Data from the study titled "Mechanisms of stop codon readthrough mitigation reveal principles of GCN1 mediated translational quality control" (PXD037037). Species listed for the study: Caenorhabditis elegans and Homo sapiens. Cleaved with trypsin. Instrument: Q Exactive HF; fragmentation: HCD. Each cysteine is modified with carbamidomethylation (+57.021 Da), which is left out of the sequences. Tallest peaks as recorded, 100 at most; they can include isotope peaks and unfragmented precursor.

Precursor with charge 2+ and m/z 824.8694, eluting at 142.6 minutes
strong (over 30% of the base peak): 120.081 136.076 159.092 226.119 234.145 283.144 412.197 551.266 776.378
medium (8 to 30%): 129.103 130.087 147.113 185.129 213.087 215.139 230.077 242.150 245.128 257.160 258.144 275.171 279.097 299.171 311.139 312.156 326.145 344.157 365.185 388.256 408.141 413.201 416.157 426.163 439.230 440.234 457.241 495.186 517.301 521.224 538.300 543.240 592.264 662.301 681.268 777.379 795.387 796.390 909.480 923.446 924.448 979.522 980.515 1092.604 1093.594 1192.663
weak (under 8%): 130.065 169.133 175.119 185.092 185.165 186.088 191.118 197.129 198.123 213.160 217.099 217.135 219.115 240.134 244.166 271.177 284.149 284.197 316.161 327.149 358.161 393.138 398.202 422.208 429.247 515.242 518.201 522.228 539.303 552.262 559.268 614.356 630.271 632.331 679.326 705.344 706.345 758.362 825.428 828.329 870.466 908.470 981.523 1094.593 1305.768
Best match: FYDNWFPQWMSK
Probability: 99%
Chemical formula: C81H101N17O19S
Precursor error: +3.8 ppm
Backbone bonds with an ion: 9 of 11
Protein's organism: Caenorhabditis elegans
Stretches of unproven order: F1-Y2, N4-W5
Explained peaks: 120.081 = imm(F), 129.103 = y(1)-H2O, 130.087 = y(1)-NH3, 136.076 = imm(Y), 147.113 = y(1), 159.092 = imm(W), 198.123 = int. PQ-CO, 217.135 = int. FP-CO, 226.119 = int. PQ, 230.077 = int. DN, 234.145 = y(2), 245.128 = int. FP, 279.097 = int. YD, 283.144 = a(2), 284.149 = a(2) isotope, 311.139 = b(2), 365.185 = y(3), 412.197 = int. PQW, 413.201 = int. PQW isotope, 416.157 = int. DNW, 426.163 = b(3), 543.240 = int. PQWM, 551.266 = y(4), 559.268 = int. WFPQ, 630.271 = int. PQWMS, 662.301 = y(5)-NH3, 679.326 = y(5), 758.362 = y(6)-H2O, 776.378 = y(6), 777.379 = y(6) isotope, 923.446 = y(7), 924.448 = y(7) isotope
Probably mixed in: GTGGALVLAIYDEIQK, charge 2, m/z 824.45; its peaks: 275.171 = y(2), 344.157 = b(5), 388.256 = y(3), 457.241 = b(6), 517.301 = y(4), 795.387 = y(6), 908.470 = y(7)